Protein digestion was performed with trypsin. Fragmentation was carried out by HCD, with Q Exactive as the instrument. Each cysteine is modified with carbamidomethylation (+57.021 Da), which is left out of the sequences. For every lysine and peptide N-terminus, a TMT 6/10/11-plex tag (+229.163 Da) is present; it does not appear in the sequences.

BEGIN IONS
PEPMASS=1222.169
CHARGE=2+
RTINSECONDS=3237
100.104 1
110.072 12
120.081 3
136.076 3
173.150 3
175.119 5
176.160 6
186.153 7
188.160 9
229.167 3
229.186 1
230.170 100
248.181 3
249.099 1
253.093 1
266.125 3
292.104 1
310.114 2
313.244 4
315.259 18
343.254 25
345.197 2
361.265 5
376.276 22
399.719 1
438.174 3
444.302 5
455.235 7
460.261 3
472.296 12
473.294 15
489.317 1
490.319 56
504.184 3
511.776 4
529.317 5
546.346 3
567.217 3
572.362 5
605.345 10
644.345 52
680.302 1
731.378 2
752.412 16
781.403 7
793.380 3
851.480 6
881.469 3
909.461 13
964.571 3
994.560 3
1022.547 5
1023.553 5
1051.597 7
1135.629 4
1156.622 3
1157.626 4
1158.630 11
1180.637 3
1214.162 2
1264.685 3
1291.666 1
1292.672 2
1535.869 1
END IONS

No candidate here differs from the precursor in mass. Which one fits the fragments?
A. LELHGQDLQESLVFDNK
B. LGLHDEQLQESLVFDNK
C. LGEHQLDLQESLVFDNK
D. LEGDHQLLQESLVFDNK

LEGDHQLLQESLVFDNK, labeled D.

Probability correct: 99%
Peak labels: immonium H 110.072 | immonium F 120.081 | tag ion 230.170 | DH internal 253.093 | HQ internal 266.125 | GDH internal 310.114 | a1 315.259 | b1 343.254 | y1 376.276 | GDHQ internal 438.174 | a2 444.302 | b2 472.296 | y2-NH3 473.294 | y2 490.319 | b3 529.317 | y3 605.345 | b4 644.345 | b11-H2O 2+ 731.378 | y4 752.412 | b5 781.403 | y5 851.480 | a6 881.469 | b6 909.461 | y6 964.571 | b7 1022.547 | b7 isotope 1023.553 | y7 1051.597 | b8 1135.629 | y8 1180.637 | y9-NH3 1291.666 | y9-NH3 isotope 1292.672